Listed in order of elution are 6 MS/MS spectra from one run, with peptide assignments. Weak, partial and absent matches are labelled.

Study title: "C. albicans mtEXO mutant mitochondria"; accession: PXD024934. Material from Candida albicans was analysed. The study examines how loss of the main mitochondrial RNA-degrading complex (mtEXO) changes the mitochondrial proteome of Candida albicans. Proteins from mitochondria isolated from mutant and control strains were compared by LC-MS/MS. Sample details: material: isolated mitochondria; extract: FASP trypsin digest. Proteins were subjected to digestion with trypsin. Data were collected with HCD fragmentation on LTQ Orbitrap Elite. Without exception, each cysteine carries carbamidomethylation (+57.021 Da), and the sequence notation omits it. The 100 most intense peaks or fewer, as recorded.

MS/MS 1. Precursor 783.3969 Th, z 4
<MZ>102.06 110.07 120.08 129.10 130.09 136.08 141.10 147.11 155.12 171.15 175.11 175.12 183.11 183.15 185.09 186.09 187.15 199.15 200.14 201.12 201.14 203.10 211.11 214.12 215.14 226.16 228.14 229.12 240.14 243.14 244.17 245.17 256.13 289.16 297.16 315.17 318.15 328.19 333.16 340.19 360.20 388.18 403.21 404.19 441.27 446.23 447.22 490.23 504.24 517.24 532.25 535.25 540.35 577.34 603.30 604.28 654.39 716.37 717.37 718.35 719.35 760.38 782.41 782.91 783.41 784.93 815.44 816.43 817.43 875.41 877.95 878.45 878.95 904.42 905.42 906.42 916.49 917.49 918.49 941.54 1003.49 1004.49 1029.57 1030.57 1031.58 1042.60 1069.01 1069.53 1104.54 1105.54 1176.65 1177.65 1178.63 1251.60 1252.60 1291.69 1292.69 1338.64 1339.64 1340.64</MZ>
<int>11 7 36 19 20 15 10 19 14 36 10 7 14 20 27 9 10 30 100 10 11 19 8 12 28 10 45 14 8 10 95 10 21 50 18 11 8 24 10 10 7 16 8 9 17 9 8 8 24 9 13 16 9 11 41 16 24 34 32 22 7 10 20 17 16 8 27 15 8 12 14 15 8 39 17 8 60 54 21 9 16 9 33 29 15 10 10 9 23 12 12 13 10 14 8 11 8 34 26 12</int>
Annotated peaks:
- y1, 147.11
- y2, 244.17
- y4, 446.23
- y7, 760.38
- y8, 875.41
- y19++, 1069.01
- b2, 199.15
- b3, 328.19
- b4, 441.27
- b5, 540.35
- b6, 654.39
- y1-H2O, 129.10
- y1-NH3, 130.09
- y2-H2O, 226.16
- a2, 171.15
- TNV-H2O internal, 297.16
- TNV internal, 315.17
- PIE internal, 340.19
- E immonium, 102.06
- H immonium, 110.07
- y2 13C, 245.17
Suggested sequence: VVEIVNPIEPDLDNHNLTEIDTNVSDPK at M+1
Reliability: 0.70
Alternatives: VVEIVNPIEPDLDNHN[Deamidated]LTEIDTNVSDPK (confidence 0.10); VVEIVNPIEPDLDN[Deamidated]HNLTEIDTNVSDPK (confidence 0.05)
The 1 Da shift has two readings: isotope or deamidation.

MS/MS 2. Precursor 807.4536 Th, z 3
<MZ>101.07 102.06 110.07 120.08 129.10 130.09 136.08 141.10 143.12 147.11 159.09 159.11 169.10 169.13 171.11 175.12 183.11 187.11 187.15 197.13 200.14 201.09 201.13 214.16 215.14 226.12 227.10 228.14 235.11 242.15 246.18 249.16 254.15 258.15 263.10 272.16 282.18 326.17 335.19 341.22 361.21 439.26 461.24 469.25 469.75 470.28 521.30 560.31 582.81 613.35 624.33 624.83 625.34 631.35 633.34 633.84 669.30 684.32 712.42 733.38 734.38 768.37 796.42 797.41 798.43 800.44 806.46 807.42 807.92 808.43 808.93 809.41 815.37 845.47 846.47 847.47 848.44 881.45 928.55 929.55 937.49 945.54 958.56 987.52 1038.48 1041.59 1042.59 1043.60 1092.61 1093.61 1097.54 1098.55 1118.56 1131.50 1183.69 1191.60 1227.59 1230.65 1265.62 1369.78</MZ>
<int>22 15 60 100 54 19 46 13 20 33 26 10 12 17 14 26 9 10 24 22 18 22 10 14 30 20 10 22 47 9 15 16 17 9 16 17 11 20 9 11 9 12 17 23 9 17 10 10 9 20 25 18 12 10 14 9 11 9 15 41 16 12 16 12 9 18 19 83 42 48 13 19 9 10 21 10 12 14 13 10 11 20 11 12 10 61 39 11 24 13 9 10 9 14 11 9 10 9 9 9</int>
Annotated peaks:
- y1, 147.11
- y2, 246.18
- y3, 361.21
- y7, 845.47
- y9, 1041.59
- y9++, 521.30
- b2, 263.10
- b7, 800.44
- b8, 937.49
- b8++, 469.25
- b10++, 582.81
- b11++, 633.34
- y1-H2O, 129.10
- y1-NH3, 130.09
- b11-H2O++, 624.33
- a2, 235.11
- PVE internal, 326.17
- IPVE internal, 439.26
- E immonium, 102.06
- H immonium, 110.07
- F immonium, 120.08
- b8++ 13C, 469.75
- b11-H2O++ 13C, 624.83
- b11-H2O++ 13C2, 625.34
- b11++ 13C, 633.84
- y7 13C, 846.47
- y7 13C2, 847.47
- y9 13C, 1042.59
- y9 13C2, 1043.60
Suggested sequence: DFNKPVVHINTIPVELLEDVK at M+1
Reliability: 0.99
Modifications: none | Bond coverage: 10 of 20 | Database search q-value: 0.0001

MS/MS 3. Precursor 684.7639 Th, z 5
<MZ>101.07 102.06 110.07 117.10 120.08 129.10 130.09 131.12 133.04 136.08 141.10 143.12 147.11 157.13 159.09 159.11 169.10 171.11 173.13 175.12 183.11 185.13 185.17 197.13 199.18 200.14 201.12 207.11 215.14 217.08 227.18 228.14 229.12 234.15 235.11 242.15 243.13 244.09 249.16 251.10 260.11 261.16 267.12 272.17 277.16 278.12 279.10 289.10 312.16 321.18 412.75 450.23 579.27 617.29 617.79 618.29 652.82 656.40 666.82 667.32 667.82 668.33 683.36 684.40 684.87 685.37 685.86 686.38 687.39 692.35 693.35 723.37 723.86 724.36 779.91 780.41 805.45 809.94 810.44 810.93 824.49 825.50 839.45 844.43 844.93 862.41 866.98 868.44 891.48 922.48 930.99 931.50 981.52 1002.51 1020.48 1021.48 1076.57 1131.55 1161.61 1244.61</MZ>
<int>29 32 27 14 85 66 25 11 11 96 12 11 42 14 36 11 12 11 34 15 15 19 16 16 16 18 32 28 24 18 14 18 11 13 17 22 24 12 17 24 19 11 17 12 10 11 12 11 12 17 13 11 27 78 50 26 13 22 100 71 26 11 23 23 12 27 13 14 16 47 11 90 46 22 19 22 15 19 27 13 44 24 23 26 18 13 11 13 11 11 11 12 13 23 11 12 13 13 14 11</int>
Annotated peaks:
- y1, 147.11
- y2, 234.15
- y3, 321.18
- y4, 450.23
- y5, 579.27
- y6, 692.35
- y7, 805.45
- y10, 1161.61
- y14++, 809.94
- y16++, 930.99
- b2, 242.15
- b9, 1021.48
- b11++, 617.29
- b12++, 666.82
- b13++, 723.37
- b14++, 779.91
- b15++, 844.43
- y1-H2O, 129.10
- y1-NH3, 130.09
- y16-NH3++, 922.48
- PDV internal, 312.16
- Q immonium, 101.07
- E immonium, 102.06
- H immonium, 110.07
- b11++ 13C, 617.79
- b11++ 13C2, 618.29
- b12++ 13C, 667.32
- b12++ 13C2, 667.82
- b12++ 13C3, 668.33
- y6 13C, 693.35
- b13++ 13C, 723.86
- b13++ 13C2, 724.36
- b14++ 13C, 780.41
- y14++ 13C, 810.44
- b15++ 13C, 844.93
- y16++ 13C, 931.50
Suggested sequence: IQAHGDRENPDVLIEISEIKDQLLLEESSK at M+1
Reliability: 0.99
Modifications: none | Bond coverage: 16 of 29 | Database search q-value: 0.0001

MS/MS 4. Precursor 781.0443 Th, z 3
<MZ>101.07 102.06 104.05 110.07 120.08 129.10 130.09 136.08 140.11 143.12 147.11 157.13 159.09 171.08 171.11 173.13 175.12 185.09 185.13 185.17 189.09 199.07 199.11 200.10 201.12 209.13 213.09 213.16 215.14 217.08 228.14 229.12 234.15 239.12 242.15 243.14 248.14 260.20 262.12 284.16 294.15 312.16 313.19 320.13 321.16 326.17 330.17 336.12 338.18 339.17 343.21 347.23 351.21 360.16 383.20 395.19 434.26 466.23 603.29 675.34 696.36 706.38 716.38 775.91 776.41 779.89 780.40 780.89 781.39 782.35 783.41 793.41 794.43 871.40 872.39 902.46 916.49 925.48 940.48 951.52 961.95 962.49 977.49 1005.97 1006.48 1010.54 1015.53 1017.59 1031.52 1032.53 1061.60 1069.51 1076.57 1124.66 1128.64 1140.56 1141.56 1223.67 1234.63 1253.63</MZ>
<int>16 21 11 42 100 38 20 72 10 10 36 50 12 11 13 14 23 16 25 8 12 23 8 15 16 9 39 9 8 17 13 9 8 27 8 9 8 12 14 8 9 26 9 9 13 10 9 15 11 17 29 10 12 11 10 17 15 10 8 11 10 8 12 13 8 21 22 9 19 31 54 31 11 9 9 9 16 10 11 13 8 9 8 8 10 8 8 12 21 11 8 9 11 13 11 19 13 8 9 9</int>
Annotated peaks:
- y1, 147.11
- y2, 260.20
- y3, 347.23
- y4, 434.26
- y6, 696.36
- y7, 793.41
- y8, 940.48
- y9, 1069.51
- y10, 1140.56
- y11, 1253.63
- y17++, 1005.97
- b2, 217.08
- b3, 330.17
- y1-H2O, 129.10
- y1-NH3, 130.09
- y16-NH3++, 961.95
- b2-H2O, 199.07
- b3-H2O, 312.16
- b4-H2O, 383.20
- a1, 102.06
- a2, 189.09
- IAQ internal, 313.19
- PFD internal, 360.16
- Q immonium, 101.07
- H immonium, 110.07
- F immonium, 120.08
- Y immonium, 136.08
- y17++ 13C, 1006.48
- y10 13C, 1141.56
Suggested sequence: ESIAQEYEHLAEFPFDSSIK at M+1
Reliability: 0.99
Modifications: none | Bond coverage: 12 of 19 | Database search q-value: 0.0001

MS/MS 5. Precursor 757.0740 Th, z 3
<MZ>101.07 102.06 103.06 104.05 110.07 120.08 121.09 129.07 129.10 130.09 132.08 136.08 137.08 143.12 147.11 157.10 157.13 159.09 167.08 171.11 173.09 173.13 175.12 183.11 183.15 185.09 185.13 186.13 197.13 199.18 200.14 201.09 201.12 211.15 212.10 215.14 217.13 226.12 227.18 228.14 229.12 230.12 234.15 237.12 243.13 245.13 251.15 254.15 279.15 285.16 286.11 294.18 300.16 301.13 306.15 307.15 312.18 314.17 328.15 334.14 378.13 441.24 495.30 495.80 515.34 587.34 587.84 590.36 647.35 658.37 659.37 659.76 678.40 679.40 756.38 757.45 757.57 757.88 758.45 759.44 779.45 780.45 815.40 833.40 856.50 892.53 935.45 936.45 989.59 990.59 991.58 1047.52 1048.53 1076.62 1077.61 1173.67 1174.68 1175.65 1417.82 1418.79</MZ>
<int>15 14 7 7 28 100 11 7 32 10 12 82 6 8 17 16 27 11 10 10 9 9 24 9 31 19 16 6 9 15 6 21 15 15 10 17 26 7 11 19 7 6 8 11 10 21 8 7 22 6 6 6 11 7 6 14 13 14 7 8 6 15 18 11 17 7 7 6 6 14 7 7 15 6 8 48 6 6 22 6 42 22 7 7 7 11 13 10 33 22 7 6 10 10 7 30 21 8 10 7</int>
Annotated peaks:
- y1, 175.12
- y5, 515.34
- y6, 678.40
- y7, 779.45
- y8, 892.53
- y9, 989.59
- y9++, 495.30
- y10, 1076.62
- y11, 1173.67
- y11++, 587.34
- b2, 185.13
- b3, 300.16
- a2, 157.13
- GAV internal, 228.14
- F immonium, 120.08
- Y immonium, 136.08
- F immonium 13C, 121.09
- Y immonium 13C, 137.08
- y9++ 13C, 495.80
- y11++ 13C, 587.84
- y7 13C, 780.45
- y9 13C, 990.59
- y11 13C, 1174.68
Suggested sequence: ALDSTYSIPFPSPITYGAVIR at M+1
Reliability: 0.99
Modifications: none | Bond coverage: 10 of 20 | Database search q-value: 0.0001

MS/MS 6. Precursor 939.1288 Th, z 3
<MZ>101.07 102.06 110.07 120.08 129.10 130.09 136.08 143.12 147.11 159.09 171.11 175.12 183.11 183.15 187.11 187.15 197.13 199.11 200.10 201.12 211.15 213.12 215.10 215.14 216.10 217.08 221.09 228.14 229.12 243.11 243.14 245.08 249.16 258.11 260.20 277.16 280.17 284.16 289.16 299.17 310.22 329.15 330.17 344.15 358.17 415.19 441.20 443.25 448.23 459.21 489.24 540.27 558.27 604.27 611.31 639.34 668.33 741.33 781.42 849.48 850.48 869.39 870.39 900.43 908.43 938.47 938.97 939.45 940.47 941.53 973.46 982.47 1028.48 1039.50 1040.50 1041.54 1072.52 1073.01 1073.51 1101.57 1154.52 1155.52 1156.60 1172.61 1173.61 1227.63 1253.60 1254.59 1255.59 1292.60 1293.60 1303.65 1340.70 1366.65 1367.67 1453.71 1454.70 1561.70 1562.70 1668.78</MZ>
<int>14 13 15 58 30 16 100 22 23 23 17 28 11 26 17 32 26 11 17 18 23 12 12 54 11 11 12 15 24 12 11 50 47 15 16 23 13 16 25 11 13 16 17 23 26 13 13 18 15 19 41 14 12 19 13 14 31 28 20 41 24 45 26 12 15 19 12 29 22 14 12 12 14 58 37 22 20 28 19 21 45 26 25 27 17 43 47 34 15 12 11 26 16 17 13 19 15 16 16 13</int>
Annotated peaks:
- y1, 175.12
- y2, 289.16
- y4, 489.24
- y5, 604.27
- y6, 741.33
- y8, 869.39
- y9, 982.47
- y10, 1039.50
- y11, 1154.52
- y12, 1253.60
- y13, 1366.65
- y14, 1453.71
- y16, 1668.78
- y17++, 908.43
- y20++, 1072.52
- b2, 215.14
- b4, 443.25
- y19-NH3++, 1028.48
- b2-H2O, 197.13
- b3-H2O, 310.22
- a2, 187.15
- GLG internal, 228.14
- VAQ internal, 299.17
- AQE internal, 329.15
- TID internal, 330.17
- DEV internal, 344.15
- IDE internal, 358.17
- DEVA internal, 415.19
- TIDE internal, 459.21
- Q immonium, 101.07
- E immonium, 102.06
- H immonium, 110.07
- F immonium, 120.08
- y8 13C, 870.39
- y10 13C, 1040.50
- y11 13C, 1155.52
Suggested sequence: LTIDEVAQEFNTSIVDGLGAHDAENR at M+1
Reliability: 0.98
Modifications: none | Bond coverage: 17 of 25 | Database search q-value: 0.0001